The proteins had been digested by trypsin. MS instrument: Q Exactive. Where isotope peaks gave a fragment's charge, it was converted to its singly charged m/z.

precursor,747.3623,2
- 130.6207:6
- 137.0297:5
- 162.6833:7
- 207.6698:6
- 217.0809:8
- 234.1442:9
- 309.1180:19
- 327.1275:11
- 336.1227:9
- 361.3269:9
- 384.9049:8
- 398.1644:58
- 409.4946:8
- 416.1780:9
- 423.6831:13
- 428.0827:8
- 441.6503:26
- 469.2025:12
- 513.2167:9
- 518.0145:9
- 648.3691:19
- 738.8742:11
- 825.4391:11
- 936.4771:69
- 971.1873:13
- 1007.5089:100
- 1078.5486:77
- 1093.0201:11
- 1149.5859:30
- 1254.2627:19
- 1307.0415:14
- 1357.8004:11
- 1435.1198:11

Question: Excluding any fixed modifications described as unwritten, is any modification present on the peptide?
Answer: None to report.

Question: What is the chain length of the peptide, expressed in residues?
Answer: Residues: 15.

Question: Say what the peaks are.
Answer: 234.1442 -> y2 +SK; 648.3691 -> y6; 936.4771 -> y9 +SSN; 1007.5089 -> y10 +A; 1078.5486 -> y11 +A; 1149.5859 -> y12 +A; 217.0809 -> b2 +ES; 416.1780 -> b4 +QA; 327.1275 -> b3-H2O; 398.1644 -> b4-H2O; 469.2025 -> b5-H2O

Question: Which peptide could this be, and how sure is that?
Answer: ESQAAASSNGPIFSK (confidence 0.99)

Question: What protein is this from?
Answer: ATP-dependent helicase BRM (BRM, Q6EVK6), residues 538 to 552; the same sequence is also encoded elsewhere (other genes: 3).

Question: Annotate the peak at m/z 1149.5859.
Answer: The ion observed at m/z 1149.5859 is y12. It represents the last 12 residues (AAASSNGPIFSK), charge 1+.

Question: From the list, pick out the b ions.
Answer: b2 and b4.

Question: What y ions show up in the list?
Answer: y2, y6, y9, y10, y11 and y12.